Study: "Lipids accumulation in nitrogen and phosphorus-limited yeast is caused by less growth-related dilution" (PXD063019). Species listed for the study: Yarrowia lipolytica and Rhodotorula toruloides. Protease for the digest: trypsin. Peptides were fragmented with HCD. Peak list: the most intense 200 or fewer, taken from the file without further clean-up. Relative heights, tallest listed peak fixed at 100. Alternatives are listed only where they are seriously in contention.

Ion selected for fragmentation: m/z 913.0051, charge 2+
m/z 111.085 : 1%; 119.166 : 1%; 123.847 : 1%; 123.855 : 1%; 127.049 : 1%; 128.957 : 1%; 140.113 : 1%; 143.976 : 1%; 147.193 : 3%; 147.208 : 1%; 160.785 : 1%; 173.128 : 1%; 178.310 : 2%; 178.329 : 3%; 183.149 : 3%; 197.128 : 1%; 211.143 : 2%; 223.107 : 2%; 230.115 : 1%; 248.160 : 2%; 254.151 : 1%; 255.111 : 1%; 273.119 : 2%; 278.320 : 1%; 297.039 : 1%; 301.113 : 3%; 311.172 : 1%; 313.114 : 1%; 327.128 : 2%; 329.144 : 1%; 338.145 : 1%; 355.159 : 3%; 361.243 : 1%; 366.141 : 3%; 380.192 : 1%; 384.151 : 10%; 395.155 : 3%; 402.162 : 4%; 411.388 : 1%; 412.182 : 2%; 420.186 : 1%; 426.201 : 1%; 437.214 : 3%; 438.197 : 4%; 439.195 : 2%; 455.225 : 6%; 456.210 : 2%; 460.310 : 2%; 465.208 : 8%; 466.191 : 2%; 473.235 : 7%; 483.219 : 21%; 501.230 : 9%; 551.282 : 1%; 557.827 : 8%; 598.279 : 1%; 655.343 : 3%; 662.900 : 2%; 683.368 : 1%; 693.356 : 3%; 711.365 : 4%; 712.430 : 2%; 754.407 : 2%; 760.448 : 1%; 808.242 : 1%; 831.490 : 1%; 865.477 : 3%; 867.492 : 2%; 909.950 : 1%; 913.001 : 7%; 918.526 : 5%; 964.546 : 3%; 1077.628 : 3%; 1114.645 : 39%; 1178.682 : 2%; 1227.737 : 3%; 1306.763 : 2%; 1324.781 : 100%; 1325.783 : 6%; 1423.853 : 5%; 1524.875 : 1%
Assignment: GN(+0.98)GATVPIPVSASNVVITK
Confidence in the match: 95%
Theoretical neutral mass: 1823.9993 Da
Error: -2.0 ppm
Matched intensity: 73%
Bond coverage: 11 of 18
Peak assignments: 183.149 = internal-PI-CO, 197.128 = internal-VP, 211.143 = internal-PI, 230.115 = internal-GAT, 248.160 = y(2), 273.119 = a(4), 301.113 = b(4), 361.243 = y(3), 384.151 = b(5)-H2O, 402.162 = b(5), 460.310 = y(4), 473.235 = a(6), 483.219 = b(6)-H2O, 501.230 = b(6), 557.827 = y(11)++, 598.279 = b(7), 662.900 = y(13)++, 683.368 = a(8), 693.356 = b(8)-H2O, 711.365 = b(8), 712.430 = y(14)++, 760.448 = y(7), 831.490 = y(8), 913.001 = precursor++, 918.526 = y(9), 1114.645 = y(11), 1227.737 = y(12), 1306.763 = y(13)-H2O, 1324.781 = y(13), 1325.783 = y(13) iso1, 1423.853 = y(14)